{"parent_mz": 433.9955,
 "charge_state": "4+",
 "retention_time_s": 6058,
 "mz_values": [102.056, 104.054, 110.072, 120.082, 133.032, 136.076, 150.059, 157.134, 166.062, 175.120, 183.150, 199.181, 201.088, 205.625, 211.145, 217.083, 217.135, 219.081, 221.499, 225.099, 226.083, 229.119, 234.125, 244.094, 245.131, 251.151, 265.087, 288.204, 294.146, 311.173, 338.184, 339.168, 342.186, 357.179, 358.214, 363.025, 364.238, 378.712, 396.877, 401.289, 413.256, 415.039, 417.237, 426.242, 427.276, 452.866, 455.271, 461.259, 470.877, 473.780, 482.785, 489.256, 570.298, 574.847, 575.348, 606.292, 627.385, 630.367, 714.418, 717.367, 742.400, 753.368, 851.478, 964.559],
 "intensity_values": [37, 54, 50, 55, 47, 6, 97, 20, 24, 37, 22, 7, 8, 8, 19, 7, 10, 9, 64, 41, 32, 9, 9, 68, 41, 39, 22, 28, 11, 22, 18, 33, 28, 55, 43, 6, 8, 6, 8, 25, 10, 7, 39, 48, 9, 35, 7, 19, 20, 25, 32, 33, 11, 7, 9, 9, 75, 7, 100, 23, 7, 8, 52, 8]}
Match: ENIVEAIIHSPELIR - 0.99
Mods: none; Theoretical neutral mass: 1731.9519 Da; Precursor mass error: +0.6 ppm; Explained intensity: 51%; Protein match: Importin-7 (IPO7, O95373); Protein positions: 93-107; Species: Homo sapiens; Stretches of unproven order: E1-N2, V4-E5, A6-I7, P11-E12
Fragment assignments:
  175.120 y1
  288.204 y2
  401.289 y3
  627.385 y5
  714.418 y6
  851.478 y7
  426.242 y7++
  964.559 y8
  482.785 y8++
  574.847 y10++
  244.094 b2
  357.179 b3
  417.237 y7-H2O++
  473.780 y8-H2O++
  630.367 y11-H2O++
  226.083 b2-H2O
  339.168 b3-H2O
  102.056 a1
  201.088 int(EA)
  225.099 int(HS)
  229.119 int(VE)
  251.151 int(IH)
  338.184 int(IHS)
  364.238 int(IIH)
  110.072 immonium H
  575.348 y10++ M+1

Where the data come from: The sample derives from Homo sapiens. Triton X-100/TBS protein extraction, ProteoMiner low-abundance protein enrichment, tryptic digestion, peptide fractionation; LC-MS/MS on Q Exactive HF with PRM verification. The sample: material: bladder tissue; method: LC-MS/MS, Q Exactive HF. Digested with trypsin. Fragmented using HCD.